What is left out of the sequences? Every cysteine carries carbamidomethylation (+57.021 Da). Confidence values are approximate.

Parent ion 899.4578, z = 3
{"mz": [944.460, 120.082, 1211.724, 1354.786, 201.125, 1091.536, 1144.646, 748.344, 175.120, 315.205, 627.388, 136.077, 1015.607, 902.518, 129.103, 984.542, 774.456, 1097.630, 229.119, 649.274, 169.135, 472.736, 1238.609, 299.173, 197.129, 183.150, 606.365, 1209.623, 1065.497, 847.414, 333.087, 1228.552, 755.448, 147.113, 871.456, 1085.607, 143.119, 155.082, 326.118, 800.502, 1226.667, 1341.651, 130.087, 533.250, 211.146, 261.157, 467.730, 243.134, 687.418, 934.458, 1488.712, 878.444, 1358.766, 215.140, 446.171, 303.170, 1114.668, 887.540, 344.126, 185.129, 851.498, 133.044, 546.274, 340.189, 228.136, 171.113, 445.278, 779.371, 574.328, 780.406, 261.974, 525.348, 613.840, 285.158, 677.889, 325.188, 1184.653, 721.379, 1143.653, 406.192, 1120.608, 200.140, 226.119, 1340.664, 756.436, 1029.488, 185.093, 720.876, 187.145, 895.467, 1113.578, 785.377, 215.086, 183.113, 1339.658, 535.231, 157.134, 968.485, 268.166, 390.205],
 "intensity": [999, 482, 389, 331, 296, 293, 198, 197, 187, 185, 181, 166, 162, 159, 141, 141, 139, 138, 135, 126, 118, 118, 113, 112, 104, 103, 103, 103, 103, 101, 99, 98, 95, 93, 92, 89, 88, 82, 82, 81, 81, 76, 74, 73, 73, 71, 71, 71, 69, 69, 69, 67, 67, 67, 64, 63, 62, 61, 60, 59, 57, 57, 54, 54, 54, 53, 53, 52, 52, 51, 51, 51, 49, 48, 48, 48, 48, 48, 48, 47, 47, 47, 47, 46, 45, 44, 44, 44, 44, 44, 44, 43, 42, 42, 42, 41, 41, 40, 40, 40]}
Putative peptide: LANLSEKDIIEMTFFPVVNEACR
Reliability: 0.99
Modifications: only the fixed ones | Mass error: +6.2 ppm | Backbone bonds with an ion: 17 of 22 | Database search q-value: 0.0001
Ions assigned: 120.082 imm F | 133.044 imm C(cam) | 157.134 a2 | 175.120 y1 | 185.129 b2 | 299.173 b3 | 406.192 y3 | 472.736 y8 2+ | 535.231 y4 | 546.274 y9 2+ | 613.840 b11 2+ | 649.274 y5 | 720.876 b13-H2O 2+ | 721.379 b13-NH3 2+ | 748.344 y6 | 756.436 b7 | 847.414 y7 | 871.456 b8 | 944.460 y8 | 984.542 b9 | 1091.536 y9 | 1097.630 b10 | 1209.623 b11-NH3 | 1226.667 b11 | 1238.609 y10 | 1339.658 y11 | 1340.664 b12-NH3

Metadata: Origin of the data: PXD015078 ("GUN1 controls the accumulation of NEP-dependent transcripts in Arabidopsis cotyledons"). The origin of the sample is Arabidopsis thaliana. The sample: strain: Col-0; genotype: wild type; material: seedlings (cotyledons); treatment: none (no lincomycin); time: 6 days after sowing; extract: soluble protein fraction. The peptides come from proteins digested with trypsin. Which instrument? Q Exactive.